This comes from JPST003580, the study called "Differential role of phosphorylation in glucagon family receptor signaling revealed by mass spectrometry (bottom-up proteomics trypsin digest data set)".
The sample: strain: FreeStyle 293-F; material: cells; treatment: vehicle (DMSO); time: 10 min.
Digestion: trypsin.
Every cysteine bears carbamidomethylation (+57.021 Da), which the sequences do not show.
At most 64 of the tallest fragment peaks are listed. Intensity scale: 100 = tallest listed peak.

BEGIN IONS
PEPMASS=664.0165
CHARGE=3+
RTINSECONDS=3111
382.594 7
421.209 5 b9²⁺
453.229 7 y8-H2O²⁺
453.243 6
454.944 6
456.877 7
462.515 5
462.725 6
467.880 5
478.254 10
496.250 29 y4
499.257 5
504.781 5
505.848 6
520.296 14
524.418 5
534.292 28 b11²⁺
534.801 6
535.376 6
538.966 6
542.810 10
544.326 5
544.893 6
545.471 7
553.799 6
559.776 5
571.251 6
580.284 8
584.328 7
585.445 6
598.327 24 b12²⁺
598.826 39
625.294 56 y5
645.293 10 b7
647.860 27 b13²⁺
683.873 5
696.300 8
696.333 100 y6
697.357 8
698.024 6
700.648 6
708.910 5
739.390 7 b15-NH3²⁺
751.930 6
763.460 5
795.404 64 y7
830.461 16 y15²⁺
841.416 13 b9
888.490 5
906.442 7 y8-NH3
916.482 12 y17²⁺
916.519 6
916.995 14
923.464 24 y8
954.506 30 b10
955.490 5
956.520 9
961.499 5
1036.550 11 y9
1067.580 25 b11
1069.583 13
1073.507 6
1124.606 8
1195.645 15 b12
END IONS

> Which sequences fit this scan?
ASGDSARPVLLQVAESAYR
Reliability: 99%

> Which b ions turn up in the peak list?
b7, b9, b10, b11, b12 and b13.